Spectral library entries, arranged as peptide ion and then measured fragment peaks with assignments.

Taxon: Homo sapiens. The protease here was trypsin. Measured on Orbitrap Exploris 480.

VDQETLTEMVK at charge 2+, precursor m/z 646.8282
  101.07(43.8) immonium Q
  102.05(7.4) immonium E
  103.02(6.6)
  104.05(6.6) immonium M
  110.07(5.7)
  120.08(14.0)
  125.06(4.1)
  129.10(17.5) y1-H2O
  130.09(10.0) y1-NH3
  133.06(10.9)
  133.09(4.8)
  134.99(7.5)
  136.08(13.0)
  141.06(5.0)
  143.07(4.5)
  143.12(3.4)
  147.08(4.9)
  147.11(31.3) y1
  155.07(16.5)
  160.04(3.7)
  160.08(3.4)
  169.10(12.9)
  173.08(5.0)
  175.12(3.8)
  176.02(3.4)
  178.05(25.1)
  187.11(25.4) a2
  199.10(3.8)
  201.13(3.2)
  205.04(4.6)
  210.03(11.2)
  213.09(4.7)
  215.10(35.0) b2
  215.14(3.2) int(TL)
  216.10(3.2)
  217.08(4.8)
  227.07(3.6)
  230.11(7.5) int(QE-CO)
  232.13(4.5)
  241.08(6.9)
  244.09(22.4) int(DQ)
  246.18(12.4) y2
  257.05(6.1)
  258.11(14.3) int(QE)
  315.17(3.6) a3
  342.13(4.8)
  343.16(26.0) b3
  356.11(4.4)
  362.14(4.2) int(TEM)
  373.14(11.1) int(DQE)
  377.22(13.4) y3
  427.22(4.6)
  435.22(6.9)
  444.21(3.7) a4
  472.20(11.4) b4
  482.26(6.5)
  506.27(19.2) y4
  521.77(6.8)
  522.26(8.6)
  530.77(62.7) y9-H2O 2+
  538.26(3.6)
  539.78(15.9) y9 2+
  555.23(4.5)
  556.26(6.0)
  573.25(4.7) b5
  574.29(4.8)
  579.77(6.8)
  588.28(5.8) y10-H2O 2+
  588.78(9.9) y10-NH3 2+
  597.30(5.1) y10 2+
  607.31(60.1) y5
  615.31(3.6)
  620.32(4.2)
  629.31(7.7)
  637.82(13.9) precursor-H2O 2+
  668.33(3.3) b6-H2O
  684.33(3.3)
  686.33(4.2) b6
  720.40(44.4) y6
  748.42(3.7)
  791.38(7.8)
  803.42(5.2)
  804.92(6.2)
  821.44(100.0) y7
  854.42(3.4)
  890.45(8.5)
  898.43(3.4)
  914.45(3.8)
  932.47(14.0) y8-H2O
  950.49(83.8) y8
  963.52(7.4)
  1042.55(3.5)
  1043.53(3.5)
  1060.55(10.7)
  1061.53(25.5) y9-NH3
  1078.55(35.8) y9
  1161.61(3.3)
  1175.57(4.8) y10-H2O
  1176.56(10.3)
  1193.57(47.8) y10
Assignment confidence: 99%